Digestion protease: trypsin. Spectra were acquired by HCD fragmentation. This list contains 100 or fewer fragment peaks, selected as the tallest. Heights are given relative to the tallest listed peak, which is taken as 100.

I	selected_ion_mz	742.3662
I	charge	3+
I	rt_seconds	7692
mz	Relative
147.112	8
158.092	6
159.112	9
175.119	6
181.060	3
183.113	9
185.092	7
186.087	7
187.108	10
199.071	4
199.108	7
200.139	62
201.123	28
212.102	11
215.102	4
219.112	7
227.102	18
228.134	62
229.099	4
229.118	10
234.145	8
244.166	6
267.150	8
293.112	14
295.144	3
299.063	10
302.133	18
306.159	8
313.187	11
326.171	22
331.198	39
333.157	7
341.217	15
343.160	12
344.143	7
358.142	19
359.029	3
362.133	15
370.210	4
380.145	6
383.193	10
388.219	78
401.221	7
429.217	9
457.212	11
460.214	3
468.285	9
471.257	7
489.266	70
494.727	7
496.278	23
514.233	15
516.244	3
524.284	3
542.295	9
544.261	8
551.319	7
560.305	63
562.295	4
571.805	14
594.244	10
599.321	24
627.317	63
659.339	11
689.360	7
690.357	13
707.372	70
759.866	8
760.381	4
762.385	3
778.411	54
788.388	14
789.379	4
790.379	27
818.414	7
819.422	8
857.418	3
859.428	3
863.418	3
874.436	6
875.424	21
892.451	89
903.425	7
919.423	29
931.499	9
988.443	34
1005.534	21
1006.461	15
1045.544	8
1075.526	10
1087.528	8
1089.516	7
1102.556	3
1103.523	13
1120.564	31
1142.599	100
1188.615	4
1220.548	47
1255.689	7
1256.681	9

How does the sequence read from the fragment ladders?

The precursor has m/z 742.3662 and charge 3+, which gives a neutral mass of 2224.077 Da.

Stepping through the y ions from the C-terminus, beginning from water plus a proton (19.018):
y1 147.112: +128.094 = K
y2 234.145: +87.033 = S
y3 331.198: +97.053 = P
y4 388.219: +57.021 = G
y5 489.266: +101.047 = T
y6 560.305: +71.039 = A
y7 707.372: +147.067 = F
y8 778.411: +71.039 = A
y9 892.451: +114.040 = N
y10 1005.534: +113.083 = L/I
y11 1120.564: +115.030 = D
From the end of the y ladder to the whole peptide (MH+): 1104.52 = a gap of unknown composition

b ions, from the N-terminus, starting at a proton (1.007):
b2 229.099: +228.092 = maybe D + L/I, or E + V, or M + P, or N + N; order not shown
b3 358.142: +129.043 = E
b4 457.212: +99.070 = V
b5 514.233: +57.021 = G
b6 627.317: +113.084 = L/I
b7 790.379: +163.062 = Y
b8 919.423: +129.044 = E
b9 1006.461: +87.038 = S
b11 1220.548: +214.087 = maybe D + V; order not shown

Given the precursor mass, the b ion at 1006.461 and the y ion at 1120.564 break bonds that are 99.07 apart: V

Putting the steps together: [228.092]EVGLYESVDLNAFATGPSK. This is not a full sequence. Leu and Ile weigh the same, so both are written L.

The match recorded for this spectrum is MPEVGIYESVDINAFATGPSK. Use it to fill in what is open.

228.092: MP, 228.093 by calculation
Its calculated mass is 2224.072 Da, and the precursor gives 2224.077.

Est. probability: 0.99
Assignments:
ion	m/z
y1	147.112
y2	234.145
y3	331.198
y4	388.219
y5	489.266
y6	560.305
y7	707.372
y8	778.411
y9	892.451
y10	1005.534
y11	1120.564
b2	229.099
b3	358.142
b4	457.212
b5	514.233
b6	627.317
b7	790.379
b8	919.423
b9	1006.461
b11	1220.548
y3-H2O	313.187
y4-H2O	370.210
y5-H2O	471.257
y6-H2O	542.295
y7-H2O	689.360
y9-H2O	874.436
y9-NH3	875.424
y11-H2O	1102.556
b9-H2O	988.443
a4	429.217
a6	599.321
a7	762.385
internal NA-CO	158.092
internal SV-CO	159.112
internal PS	185.092
internal NA	186.087
internal SV	187.108
internal PE-CO	199.108
internal IN-CO	200.139
internal EV-CO	201.123
internal VD	215.102
internal AF	219.112
internal PE	227.102
internal IN	228.134
internal EV	229.118
internal YE	293.112
internal SVD	302.133
internal PEV	326.171
internal NAF	333.157
internal DIN	343.160
internal YES-H2O	362.133
internal YES	380.145
internal PEVG	383.193
internal PEVGI	496.278
internal PEVGIY	659.339